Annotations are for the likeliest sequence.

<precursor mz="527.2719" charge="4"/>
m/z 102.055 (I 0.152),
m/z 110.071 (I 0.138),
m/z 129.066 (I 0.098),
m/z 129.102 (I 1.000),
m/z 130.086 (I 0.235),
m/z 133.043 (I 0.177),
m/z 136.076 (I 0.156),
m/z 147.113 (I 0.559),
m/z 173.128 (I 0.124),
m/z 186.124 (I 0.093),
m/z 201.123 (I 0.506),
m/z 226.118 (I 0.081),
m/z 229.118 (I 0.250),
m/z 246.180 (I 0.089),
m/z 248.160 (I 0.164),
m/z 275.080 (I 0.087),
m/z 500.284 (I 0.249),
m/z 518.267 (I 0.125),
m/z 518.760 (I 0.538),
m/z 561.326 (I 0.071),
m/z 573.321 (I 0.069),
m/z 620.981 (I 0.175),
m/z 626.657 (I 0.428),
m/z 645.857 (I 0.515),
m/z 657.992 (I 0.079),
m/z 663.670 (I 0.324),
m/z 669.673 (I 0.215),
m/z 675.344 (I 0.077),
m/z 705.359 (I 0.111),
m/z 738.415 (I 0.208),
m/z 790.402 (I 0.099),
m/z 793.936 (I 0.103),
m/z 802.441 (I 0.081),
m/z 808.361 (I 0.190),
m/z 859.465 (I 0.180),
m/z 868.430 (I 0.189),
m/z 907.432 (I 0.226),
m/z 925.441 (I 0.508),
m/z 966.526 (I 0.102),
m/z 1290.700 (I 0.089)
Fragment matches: 147.113 is y1+; 248.160 is y2+; 561.326 is y5+; 966.526 is y8+; 1290.700 is y11+; 645.857 is y11++; 738.415 is y13++; 802.441 is y14++; 859.465 is y15++; 626.657 is y16+++; 669.673 is y17+++; 229.118 is b2+; 129.102 is y1-H2O+; 130.086 is y1-NH3+; 793.936 is y14-NH3++; 201.123 is a2+; 226.118 is int. PQ; 275.080 is int. C(+57.02)N; 102.055 is immonium E; 133.043 is immonium C(cam); 136.076 is immonium Y
Candidate peptides:
1. VEC(+57.02)NQGKPQVNYKEAITK 99%
Modified residues: carbamidomethylation on C3 | Molecular formula: C90H148N26O30S | Calculated mass: 2105.0575 Da | Explained intensity: 60% | Backbone bonds with an ion: 10 of 17 | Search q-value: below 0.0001 | Precursor neutral mass: 2105.058 Da | Order taken from the database: G6-K7, P8-V10, N11-K13, E14-I16
Likely also present: KGYSEGWVK (2+), giving 186.124 is b2+; 246.180 is y2+; 705.359 is y6+; 808.361 is b7+; 907.432 is b8+; 925.441 is y8+

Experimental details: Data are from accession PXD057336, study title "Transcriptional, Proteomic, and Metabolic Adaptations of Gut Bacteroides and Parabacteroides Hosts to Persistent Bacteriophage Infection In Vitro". Cleaved with trypsin. Instrument and fragmentation method: Orbitrap Exploris 480, HCD.